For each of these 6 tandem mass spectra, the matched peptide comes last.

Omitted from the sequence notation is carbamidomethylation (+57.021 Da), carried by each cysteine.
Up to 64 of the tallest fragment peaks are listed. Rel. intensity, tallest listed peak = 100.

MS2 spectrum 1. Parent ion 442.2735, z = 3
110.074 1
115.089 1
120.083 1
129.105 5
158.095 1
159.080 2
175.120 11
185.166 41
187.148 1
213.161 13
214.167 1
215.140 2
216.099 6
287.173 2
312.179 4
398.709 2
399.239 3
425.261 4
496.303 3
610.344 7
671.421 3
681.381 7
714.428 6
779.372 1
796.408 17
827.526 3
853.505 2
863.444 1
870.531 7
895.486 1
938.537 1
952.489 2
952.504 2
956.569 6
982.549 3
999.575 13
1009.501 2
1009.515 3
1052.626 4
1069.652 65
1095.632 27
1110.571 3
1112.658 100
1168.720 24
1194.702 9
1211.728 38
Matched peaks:
175.120: y1 +R
999.575: y9
1112.658: y10 +I
1211.728: y11 +V
213.161: b2 +IV
158.095: y1-NH3
399.239: y7-NH3++
982.549: y9-NH3
1095.632: y10-NH3
1194.702: y11-NH3
185.166: a2
First choice: IVIANRGEIALR
Confidence in the match: very likely, 90%
Other possibilities: -

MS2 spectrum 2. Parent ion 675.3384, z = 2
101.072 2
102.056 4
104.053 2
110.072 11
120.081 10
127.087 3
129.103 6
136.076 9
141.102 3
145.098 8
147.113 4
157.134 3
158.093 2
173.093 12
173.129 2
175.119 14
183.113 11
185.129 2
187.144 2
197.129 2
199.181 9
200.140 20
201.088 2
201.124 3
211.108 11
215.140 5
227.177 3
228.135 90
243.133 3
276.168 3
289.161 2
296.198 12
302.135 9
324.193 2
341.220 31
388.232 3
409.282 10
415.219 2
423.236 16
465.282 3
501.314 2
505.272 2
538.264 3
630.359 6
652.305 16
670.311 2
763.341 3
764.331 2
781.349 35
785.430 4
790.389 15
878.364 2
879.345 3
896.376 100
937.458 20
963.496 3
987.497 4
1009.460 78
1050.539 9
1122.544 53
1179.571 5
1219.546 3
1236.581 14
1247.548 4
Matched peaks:
175.119: y1 +R
276.168: y2 +T
423.236: y3 +F
538.264: y4 +D
652.305: y5 +N
781.349: y6 +E
896.376: y7 +D
1009.460: y8 +L
1122.544: y9 +L
1236.581: y10 +N
228.135: b2 +IN
341.220: b3 +L
158.093: y1-NH3
763.341: y6-H2O
878.364: y7-H2O
879.345: y7-NH3
211.108: b2-NH3
324.193: b3-NH3
200.140: a2
199.181: internal LL-CO
227.177: internal LL
102.056: imm. E
120.081: imm. F
First choice: INLLDENDFTR
Confidence in the match: near certain, 99%
Other possibilities: -

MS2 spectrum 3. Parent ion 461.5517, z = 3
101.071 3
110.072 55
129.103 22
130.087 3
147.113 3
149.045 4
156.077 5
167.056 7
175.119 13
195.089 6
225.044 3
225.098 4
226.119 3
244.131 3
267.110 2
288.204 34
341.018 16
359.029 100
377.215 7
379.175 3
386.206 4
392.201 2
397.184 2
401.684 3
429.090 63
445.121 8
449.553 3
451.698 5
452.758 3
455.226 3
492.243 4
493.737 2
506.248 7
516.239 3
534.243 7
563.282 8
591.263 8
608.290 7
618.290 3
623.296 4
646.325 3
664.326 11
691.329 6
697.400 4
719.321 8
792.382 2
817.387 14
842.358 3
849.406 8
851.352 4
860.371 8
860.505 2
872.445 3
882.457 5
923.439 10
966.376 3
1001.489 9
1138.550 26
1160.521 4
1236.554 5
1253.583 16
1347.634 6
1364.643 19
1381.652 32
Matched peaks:
175.119: y1 +R
377.215: y3 +TT
492.243: y4 +D
563.282: y5 +A
664.326: y6 +T
792.382: y7 +Q
849.406: y8 +G
493.737: y9++ +H
623.296: y12++ +GTT
195.089: b2 +HG
397.184: b4 +TT
534.243: b5 +H
591.263: b6 +G
719.321: b7 +Q
646.325: y6-H2O
379.175: b4-H2O
516.239: b5-H2O
401.684: b8-H2O++
506.248: a5
691.329: a7
101.071: imm. Q
110.072: imm. H
First choice: HGTTHGQTADTTR
Confidence in the match: near certain, 99%
Other possibilities: -

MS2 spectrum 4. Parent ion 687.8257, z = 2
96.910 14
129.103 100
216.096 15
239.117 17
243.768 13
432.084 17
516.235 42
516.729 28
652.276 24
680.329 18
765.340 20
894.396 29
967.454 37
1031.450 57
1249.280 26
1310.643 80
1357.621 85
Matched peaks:
652.276: y5
894.396: y7 +EI
1031.450: y8 +H
516.235: y8++
216.096: b2 +NT
967.454: y8-CH4SO
First choice: NTKHEISEM(ox)NR
Confidence in the match: very likely, 90%
Other possibilities: -

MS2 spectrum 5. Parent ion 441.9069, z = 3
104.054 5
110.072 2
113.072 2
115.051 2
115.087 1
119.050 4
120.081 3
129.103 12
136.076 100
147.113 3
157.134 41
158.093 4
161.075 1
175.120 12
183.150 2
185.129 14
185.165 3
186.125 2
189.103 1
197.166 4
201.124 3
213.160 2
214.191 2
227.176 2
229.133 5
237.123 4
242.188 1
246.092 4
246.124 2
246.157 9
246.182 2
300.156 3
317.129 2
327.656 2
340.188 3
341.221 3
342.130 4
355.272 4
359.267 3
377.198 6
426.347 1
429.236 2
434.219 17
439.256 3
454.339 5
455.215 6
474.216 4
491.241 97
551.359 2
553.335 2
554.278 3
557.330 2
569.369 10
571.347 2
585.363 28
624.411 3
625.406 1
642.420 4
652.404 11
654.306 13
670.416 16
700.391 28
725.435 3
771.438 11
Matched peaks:
175.120: y1 +R
246.157: y2 +A
377.198: y3 +M
189.103: y3++
434.219: y4 +G
491.241: y5 +G
246.124: y5++
654.306: y6 +Y
327.656: y6++
242.188: b2 +KI
355.272: b3 +I
454.339: b4 +V
569.369: b5 +D
670.416: b6 +T
158.093: y1-NH3
229.133: y2-NH3
474.216: y5-NH3
551.359: b5-H2O
652.404: b6-H2O
214.191: a2
426.347: a4
642.420: a6
115.051: internal GG
185.165: internal IV-CO
213.160: internal IV
227.176: internal II
246.092: internal GGM
317.129: internal GGMA
429.236: internal IVDT
104.054: imm. M
136.076: imm. Y
First choice: KIIVDTYGGMAR
Confidence in the match: near certain, 99%
Other possibilities: -

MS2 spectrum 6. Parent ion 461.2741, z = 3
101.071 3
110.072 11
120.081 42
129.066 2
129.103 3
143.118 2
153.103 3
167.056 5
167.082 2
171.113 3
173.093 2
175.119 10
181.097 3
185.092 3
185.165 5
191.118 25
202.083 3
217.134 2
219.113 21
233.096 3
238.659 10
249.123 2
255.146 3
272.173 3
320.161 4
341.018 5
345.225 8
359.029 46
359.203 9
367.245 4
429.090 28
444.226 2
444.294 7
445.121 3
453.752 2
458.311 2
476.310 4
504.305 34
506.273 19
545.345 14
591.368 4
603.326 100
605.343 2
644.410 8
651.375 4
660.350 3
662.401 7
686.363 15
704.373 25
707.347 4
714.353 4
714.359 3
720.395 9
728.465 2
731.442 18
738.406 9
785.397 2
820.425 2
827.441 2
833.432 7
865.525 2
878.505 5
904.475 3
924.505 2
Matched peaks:
175.119: y1 +R
345.225: y3 +AV
458.311: y4 +I
545.345: y5 +S
644.410: y6 +V
731.442: y7 +S
878.505: y8 +F
367.245: b3 +RLP
504.305: b4 +H
651.375: b5 +F
738.406: b6 +S
924.505: b8 +VS
720.395: b6-H2O
453.752: b8-H2O++
476.310: a4
110.072: imm. H
120.081: imm. F
First choice: RLPHFSVSIAVR
Confidence in the match: near certain, 99%
Other possibilities: -

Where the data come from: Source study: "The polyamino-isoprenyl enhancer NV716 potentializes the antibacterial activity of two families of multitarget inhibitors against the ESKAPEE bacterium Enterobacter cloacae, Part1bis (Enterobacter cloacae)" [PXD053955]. Sample: Enterobacter cloacae. The protease used was trypsin. The instrument was Q Exactive Plus. Processing: isotope clusters collapsed and converted to charge 1; other peaks left as measured.